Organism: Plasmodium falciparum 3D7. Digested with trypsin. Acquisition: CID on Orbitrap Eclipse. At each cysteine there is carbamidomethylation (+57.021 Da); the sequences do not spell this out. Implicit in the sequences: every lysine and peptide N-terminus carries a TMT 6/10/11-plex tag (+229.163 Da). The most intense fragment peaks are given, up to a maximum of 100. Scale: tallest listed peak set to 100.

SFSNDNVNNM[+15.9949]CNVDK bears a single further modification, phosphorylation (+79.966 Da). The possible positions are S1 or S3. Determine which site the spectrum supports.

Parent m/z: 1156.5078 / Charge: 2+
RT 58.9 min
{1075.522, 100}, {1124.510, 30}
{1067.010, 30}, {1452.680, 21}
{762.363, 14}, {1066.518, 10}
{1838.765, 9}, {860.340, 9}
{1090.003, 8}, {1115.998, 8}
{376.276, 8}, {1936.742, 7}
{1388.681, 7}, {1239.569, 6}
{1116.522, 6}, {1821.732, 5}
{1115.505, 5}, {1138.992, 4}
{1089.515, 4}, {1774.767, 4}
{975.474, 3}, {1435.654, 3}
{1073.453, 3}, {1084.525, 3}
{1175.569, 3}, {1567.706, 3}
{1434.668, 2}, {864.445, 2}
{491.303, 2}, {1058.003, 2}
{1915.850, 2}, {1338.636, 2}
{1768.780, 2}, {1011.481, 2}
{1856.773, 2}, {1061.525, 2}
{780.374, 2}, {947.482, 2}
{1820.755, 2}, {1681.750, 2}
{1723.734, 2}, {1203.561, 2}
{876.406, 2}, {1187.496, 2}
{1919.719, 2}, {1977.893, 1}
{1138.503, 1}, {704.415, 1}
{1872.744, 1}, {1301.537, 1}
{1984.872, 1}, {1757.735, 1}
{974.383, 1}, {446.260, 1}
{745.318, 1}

The modified residue is S1: S[+79.9663]FSNDNVNNM[+15.9949]CNVDK. S1, not S3, is consistent with y13 at 1768.780 and y14 at 1915.850.

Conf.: very high, 98%
Assignments: 1124.510 is p-CH4SO++ | 1452.680 is y10 | 762.363 is b5-H3PO4 | 1838.765 is b14-H3PO4 | 860.340 is b5 | 376.276 is y1 | 1936.742 is b14 | 1388.681 is y10-CH4SO | 1239.569 is y8 | 1089.515 is b8-H3PO4 | 975.474 is b7-H3PO4 | 1435.654 is y10-NH3 | 1073.453 is b7 | 1175.569 is y8-CH4SO | 1567.706 is y11 | 1434.668 is y10-H2O | 864.445 is y5 | 491.303 is y2 | 1915.850 is y14 | 1338.636 is y9 | 1768.780 is y13 | 1011.481 is y6 | 1061.525 is y7-CH4SO | 947.482 is y6-CH4SO | 1681.750 is y12 | 1723.734 is b13-H3PO4 | 1203.561 is b9-H3PO4 | 876.406 is b6-H3PO4 | 1187.496 is b8 | 1919.719 is b14-NH3 | 704.415 is y4 | 1872.744 is b14-CH4SO | 1301.537 is b9 | 974.383 is b6 | 446.260 is b2-H3PO4 | 745.318 is b4